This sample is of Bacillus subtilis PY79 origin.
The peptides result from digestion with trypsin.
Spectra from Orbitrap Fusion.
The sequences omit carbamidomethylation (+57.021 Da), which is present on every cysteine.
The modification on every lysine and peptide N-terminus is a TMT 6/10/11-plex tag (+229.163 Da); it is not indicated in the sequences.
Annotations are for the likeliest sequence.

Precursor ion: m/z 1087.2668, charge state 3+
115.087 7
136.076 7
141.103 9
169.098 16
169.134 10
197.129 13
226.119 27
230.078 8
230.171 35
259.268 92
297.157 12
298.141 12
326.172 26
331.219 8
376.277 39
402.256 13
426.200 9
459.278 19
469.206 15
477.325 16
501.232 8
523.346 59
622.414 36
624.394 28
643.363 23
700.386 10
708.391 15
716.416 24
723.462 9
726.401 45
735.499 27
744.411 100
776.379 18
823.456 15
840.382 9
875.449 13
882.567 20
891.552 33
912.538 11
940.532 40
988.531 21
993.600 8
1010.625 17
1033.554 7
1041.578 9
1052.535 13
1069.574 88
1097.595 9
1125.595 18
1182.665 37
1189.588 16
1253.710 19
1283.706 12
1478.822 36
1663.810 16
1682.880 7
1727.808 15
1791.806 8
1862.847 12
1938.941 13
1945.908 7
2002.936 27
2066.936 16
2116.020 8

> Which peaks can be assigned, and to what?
{"int PV-CO": 169.134, "int PV": 197.129, "int PQ": 226.119, "int ND": 230.078, "tag ion": 230.171, "int PQA": 297.157, "int PVE": 326.172, "b1": 331.219, "y1": 376.277, "b2": 402.256, "int NDVP": 426.200, "b3": 459.278, "int PQAGD": 469.206, "y2": 523.346, "y3": 622.414, "b5": 643.363, "a6": 716.416, "b6-H2O": 726.401, "y4": 735.499, "b6": 744.411, "b7-H2O": 823.456, "y5": 882.567, "a8": 912.538, "b8": 940.532, "y6-NH3": 993.600, "y6": 1010.625, "a9": 1041.578, "b9": 1069.574, "b10": 1182.665, "y9": 1253.710, "b11": 1283.706, "y11": 1478.822, "b15": 1682.880}

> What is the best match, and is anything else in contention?
TAGPSTPVEITGLNDVPQAGDQFLVFK (prob. 90%)

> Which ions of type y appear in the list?
y1, y2, y3, y4, y5, y6, y9 and y11.

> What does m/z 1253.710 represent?
The peak at m/z 1253.710 is assigned to y9, which represents the last 9 residues (AGDQFLVFK), charge 1+.

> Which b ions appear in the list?
b1, b2, b3, b5, b6, b8, b9, b10, b11 and b15.